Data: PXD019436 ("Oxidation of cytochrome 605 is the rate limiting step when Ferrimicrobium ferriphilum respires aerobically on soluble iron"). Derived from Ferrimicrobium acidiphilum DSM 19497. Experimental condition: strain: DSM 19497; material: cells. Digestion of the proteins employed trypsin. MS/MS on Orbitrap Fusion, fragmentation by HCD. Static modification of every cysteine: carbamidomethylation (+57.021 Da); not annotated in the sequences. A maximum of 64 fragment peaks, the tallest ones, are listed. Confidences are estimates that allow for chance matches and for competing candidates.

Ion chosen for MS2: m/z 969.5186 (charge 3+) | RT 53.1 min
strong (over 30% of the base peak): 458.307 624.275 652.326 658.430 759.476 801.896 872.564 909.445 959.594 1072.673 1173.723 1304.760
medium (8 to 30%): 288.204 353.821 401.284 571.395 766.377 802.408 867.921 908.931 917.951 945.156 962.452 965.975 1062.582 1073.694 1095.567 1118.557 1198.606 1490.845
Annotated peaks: 288.20 y(2), 401.28 y(3), 458.31 y(4), 571.40 y(5), 624.28 b(7), 652.33 b(14)^2, 658.43 y(6), 759.48 y(7), 766.38 b(16)^2, 801.90 b(17)^2, 872.56 y(8), 908.93 b(19)-18^2, 909.45 b(19)-17^2, 917.95 b(19)^2, 959.59 y(9), 962.45 b(10), 965.98 b(20)-17^2, 1072.67 y(10), 1118.56 b(12), 1173.72 y(11), 1304.76 y(12), 1490.85 y(14)
Potential peptides: {"DSHAAAAPQLGVNALDAMTISLTSIGLLR": "99%"}
PTMs: none; Elemental formula: C125H212N36O41S; Theoretical neutral mass: 2905.5331 Da; Precursor error: +0.3 ppm; Bonds covered: 17 of 28; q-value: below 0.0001; Protein: Peptidase M20 domain-containing protein 2 (abgB, A0A0D8FY09)